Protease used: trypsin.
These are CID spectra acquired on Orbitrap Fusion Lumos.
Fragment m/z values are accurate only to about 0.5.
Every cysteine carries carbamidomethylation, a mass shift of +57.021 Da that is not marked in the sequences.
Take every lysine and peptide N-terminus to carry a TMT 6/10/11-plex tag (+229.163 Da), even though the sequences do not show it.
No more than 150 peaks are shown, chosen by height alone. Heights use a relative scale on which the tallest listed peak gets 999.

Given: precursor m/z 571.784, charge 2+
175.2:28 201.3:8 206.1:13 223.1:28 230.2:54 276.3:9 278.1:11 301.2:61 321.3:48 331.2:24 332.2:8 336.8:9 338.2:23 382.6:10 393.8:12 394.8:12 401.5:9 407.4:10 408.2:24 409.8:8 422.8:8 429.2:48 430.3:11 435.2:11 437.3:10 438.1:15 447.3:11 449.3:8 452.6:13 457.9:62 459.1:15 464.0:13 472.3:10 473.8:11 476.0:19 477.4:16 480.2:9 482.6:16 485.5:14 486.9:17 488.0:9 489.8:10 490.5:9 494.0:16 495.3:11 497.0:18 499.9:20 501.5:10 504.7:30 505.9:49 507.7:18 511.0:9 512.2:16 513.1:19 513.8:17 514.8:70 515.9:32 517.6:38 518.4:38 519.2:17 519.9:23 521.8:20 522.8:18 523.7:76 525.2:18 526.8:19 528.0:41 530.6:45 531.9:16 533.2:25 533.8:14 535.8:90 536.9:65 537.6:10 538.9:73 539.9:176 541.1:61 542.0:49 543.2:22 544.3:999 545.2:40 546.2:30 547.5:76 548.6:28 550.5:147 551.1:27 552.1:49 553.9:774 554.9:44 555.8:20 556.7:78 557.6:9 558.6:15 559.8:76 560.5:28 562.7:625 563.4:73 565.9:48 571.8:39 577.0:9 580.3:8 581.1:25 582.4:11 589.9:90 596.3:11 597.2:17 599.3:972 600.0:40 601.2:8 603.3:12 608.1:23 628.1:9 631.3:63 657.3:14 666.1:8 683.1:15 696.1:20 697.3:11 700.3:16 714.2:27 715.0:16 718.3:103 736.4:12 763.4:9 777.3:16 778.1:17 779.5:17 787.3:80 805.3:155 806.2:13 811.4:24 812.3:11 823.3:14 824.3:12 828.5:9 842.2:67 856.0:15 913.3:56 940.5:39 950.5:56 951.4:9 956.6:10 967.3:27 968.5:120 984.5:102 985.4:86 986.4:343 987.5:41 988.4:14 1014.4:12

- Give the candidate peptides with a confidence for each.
  AQDSSSYR (99%)

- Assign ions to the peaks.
  b3 at 544.3, y5 at 599.3, parent-H2O²⁺ at 562.7, b6 at 805.3, b7 at 968.5, b5 at 718.3, b6-H2O at 787.3, y7 at 842.2, b4 at 631.3, b1 at 301.2, b7-H2O at 950.5, b2 at 429.2, b3 iso1 at 545.2, y1 at 175.2, y6 at 714.2, y5-H2O at 581.1, y3-NH3 at 408.2, y2 at 338.2, b6 iso1 at 806.2, b2 iso1 at 430.3

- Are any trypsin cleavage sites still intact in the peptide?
  No missed cleavages.

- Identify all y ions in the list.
  y1, y2, y5, y6 and y7.